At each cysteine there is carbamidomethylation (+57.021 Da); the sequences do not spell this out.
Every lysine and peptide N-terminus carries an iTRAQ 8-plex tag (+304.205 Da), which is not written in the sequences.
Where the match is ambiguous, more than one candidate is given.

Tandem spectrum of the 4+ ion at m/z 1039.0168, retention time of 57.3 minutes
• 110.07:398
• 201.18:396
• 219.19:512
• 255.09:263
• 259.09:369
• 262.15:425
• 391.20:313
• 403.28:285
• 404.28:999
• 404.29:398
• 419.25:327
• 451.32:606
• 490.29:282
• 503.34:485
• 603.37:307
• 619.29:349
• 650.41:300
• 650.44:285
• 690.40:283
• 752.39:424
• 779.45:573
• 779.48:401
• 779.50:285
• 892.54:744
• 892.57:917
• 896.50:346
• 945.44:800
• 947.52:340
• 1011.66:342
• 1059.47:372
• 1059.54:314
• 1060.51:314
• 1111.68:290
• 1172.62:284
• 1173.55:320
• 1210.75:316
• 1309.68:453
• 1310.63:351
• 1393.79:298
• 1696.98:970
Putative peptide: NALSWALENLADKGDTFYIIHINPNDLDESR
P(correct): 0.90
Molecular formula: C171[13C]14H286N48[15N]2O58
Monoisotopic mass: 4152.1377 Da
Explained intensity: 29%
Assigned peaks:
ion	m/z
y8	945.44
b18++	1309.68
y2	262.15
Imm-H	110.07
y9	1059.47
y5	619.29
b6	947.52
b1	419.25
y3	391.20
b3	603.37
b8-NH3	1172.62
b4	690.40
b2	490.29

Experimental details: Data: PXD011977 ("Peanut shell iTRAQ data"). Source organism: Arachis hypogaea. Digestion protease: trypsin. MS used: TripleTOF 5600.